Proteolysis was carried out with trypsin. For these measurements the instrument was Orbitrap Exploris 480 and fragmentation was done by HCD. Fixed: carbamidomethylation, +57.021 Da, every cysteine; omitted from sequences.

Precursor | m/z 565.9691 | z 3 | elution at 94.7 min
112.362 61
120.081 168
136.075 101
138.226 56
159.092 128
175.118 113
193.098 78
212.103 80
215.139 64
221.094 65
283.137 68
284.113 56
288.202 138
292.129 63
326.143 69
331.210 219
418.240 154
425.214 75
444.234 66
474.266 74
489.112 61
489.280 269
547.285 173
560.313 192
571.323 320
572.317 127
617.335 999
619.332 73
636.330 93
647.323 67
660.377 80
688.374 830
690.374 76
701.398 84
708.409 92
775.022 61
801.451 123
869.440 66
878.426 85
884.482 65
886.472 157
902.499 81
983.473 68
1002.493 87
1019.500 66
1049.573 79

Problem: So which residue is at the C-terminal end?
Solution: R (arginine).

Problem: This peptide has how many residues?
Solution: 18 residues long.

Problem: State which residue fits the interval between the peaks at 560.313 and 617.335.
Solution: The two peaks differ by 57.022; this matches glycine (G), residue mass 57.021.

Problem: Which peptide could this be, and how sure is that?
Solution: ASAAQAFFTIAGAASGVR
ID confidence: 0.90

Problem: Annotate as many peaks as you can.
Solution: 120.08 immonium F, 175.12 y1, 212.10 b3-18, 215.14 internal-TI, 283.14 b4-18, 331.21 y3, 418.24 y4, 489.28 y5, 560.31 y6, 617.34 y7, 647.32 b7, 688.37 y8, 801.45 y9, 884.48 y10-18, 902.50 y10, 1049.57 y11